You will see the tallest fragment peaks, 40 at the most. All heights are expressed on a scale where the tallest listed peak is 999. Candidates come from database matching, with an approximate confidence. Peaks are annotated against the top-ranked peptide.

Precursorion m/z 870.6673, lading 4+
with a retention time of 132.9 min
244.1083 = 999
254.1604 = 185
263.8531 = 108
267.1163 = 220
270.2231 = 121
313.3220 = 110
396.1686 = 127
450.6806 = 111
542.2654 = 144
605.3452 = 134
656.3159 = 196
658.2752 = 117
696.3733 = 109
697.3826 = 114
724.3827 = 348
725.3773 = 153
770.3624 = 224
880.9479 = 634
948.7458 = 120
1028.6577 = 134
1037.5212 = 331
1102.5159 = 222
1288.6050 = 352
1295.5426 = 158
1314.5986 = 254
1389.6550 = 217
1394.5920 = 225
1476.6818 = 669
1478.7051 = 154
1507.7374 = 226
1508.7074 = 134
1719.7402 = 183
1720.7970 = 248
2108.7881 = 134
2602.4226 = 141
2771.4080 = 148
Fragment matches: y4 542.2654 | y5 656.3159 | y6 770.3624 | y9 1037.5212 | y13 1507.7374 | y15++ 880.9479 | b2 244.1083 | b10 1295.5426 | b11 1394.5920 | b28+++ 1102.5159 | internal PR 254.1604 | internal PRPFPE 724.3827
Putative peptide: GWSTWEYNRDVIPDPRPFPEPAVNNYFGR - 0.90
Chemical formula: C161H223N43O45
Theoretical neutral mass: 3478.6483 Da
Precursor error: -2.4 ppm
Cleavages seen: 10 of 28
From protein: Large ribosomal subunit protein uL23m (LtaPh_2509400, A0A640KI00)
Location: 74-102
Observed mass: 3478.640 Da

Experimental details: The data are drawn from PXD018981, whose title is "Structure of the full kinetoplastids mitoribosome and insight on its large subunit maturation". Species in the dataset: Leishmania tarentolae and Trypanosoma cruzi cruzi. Cleaved with trypsin. The experiment used Q Exactive as its mass spectrometer.